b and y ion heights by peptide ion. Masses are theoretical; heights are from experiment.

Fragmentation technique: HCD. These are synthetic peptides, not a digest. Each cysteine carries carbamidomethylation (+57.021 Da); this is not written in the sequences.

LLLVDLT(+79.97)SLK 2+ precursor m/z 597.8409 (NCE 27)
1081.590: 10 (y9)
968.506: 100 (y8)
855.422: 56 (y7)
756.354: 46 (y6)
641.327: 4 (y5)
541.299: 5 (y9++)
484.757: 11 (y8++)
347.229: 5 (y3)
340.259: 24 (b3)
260.197: 2 (y2)
227.175: 82 (b2)
147.113: 4 (y1)

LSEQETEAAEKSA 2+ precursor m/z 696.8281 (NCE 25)
1279.565: 36 (y12)
1216.569: 6 (b11)
1192.533: 33 (y11)
1088.474: 26 (b10)
1063.490: 42 (y10)
959.432: 17 (b9)
935.432: 64 (y9)
888.395: 17 (b8)
817.357: 14 (b7)
806.389: 73 (y8)
705.341: 44 (y7)
688.315: 66 (b6)
652.304: 50 (b12++)
640.286: 24 (y12++)
608.788: 10 (b11++)
596.770: 44 (y11++)
587.267: 39 (b5)
576.299: 69 (y6)
532.249: 19 (y10++)
505.262: 65 (y5)
468.219: 1 (y9++)
458.225: 37 (b4)
434.225: 64 (y4)
403.698: 1 (y8++)
330.166: 21 (b3)
305.182: 100 (y3)
201.123: 67 (b2)
177.087: 54 (y2)

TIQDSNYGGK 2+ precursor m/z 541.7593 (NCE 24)
868.380: 100 (y8)
740.321: 28 (y7)
625.294: 8 (y6)
538.262: 2 (y5)
491.235: 6 (y9++)
458.225: 2 (b4)
434.693: 32 (y8++)
424.219: 2 (y4)
343.198: 7 (b3)
261.156: 5 (y3)
215.139: 36 (b2)
204.134: 1 (y2)

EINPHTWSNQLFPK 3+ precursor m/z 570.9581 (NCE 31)
1120.579: 21 (y9)
1019.531: 17 (y8)
833.452: 17 (y7)
746.420: 17 (y6)
734.870: 10 (y12++)
677.849: 31 (y11++)
660.820: 4 (b11++)
632.377: 12 (y5)
629.322: 52 (y10++)
504.318: 19 (y4)
391.234: 40 (y3)
244.166: 100 (y2)
243.134: 5 (b2)
147.113: 19 (y1)

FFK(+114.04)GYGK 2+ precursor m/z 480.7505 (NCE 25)
813.425: 34 (y6)
757.367: 8 (b5)
666.357: 100 (y5)
594.303: 2 (b4)
537.282: 22 (b3)
424.219: 52 (y4)
407.216: 20 (y6++)
367.198: 6 (y3)
333.682: 3 (y5++)
295.144: 21 (b2)
204.134: 19 (y2)
147.113: 7 (y1)